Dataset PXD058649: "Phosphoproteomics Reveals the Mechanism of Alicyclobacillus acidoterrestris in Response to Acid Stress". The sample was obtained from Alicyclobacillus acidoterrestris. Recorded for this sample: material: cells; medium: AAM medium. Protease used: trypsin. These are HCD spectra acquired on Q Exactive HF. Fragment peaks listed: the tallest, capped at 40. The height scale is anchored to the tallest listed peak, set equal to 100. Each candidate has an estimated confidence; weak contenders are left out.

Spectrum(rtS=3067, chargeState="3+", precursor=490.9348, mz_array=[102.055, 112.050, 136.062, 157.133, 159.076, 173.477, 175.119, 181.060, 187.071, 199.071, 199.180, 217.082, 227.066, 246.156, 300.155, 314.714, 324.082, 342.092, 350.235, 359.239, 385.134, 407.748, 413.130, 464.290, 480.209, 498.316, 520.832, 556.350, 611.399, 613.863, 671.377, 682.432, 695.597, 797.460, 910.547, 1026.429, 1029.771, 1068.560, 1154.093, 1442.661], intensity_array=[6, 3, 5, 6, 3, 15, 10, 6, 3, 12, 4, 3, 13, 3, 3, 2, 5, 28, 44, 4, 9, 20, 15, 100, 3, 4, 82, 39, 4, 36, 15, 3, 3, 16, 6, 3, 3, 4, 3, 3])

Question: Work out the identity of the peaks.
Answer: y1 +R = 175.119, y2 +A = 246.156, y3 +L = 359.239, y5++ +LR = 314.714, y6++ +A = 350.235, y7++ +D = 407.748, y8++ +L = 464.290, y9++ +I = 520.832, y10++ +A = 556.350, y11++ +D = 613.863, y12++ +D = 671.377, y4-NH3 = 498.316, y5-NH3 = 611.399, y6-NH3 = 682.432, y7-NH3 = 797.460, y8-NH3 = 910.547, b2-H2O = 227.066, b3-H2O = 342.092, b4-H2O = 413.130, a1 = 102.055, a2 = 217.082, internal DA-CO = 159.076, internal DA = 187.071, internal DAI = 300.155

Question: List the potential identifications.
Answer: EDDAILDALRLAR
Reliability: 99%
Other possibilities: nothing close

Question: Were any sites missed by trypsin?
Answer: Yes, 1; the enzyme did not cut after R10.

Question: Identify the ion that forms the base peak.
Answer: What appears at m/z 464.290 is y8++, namely the last 8 residues (LDALRLAR), charge 2+.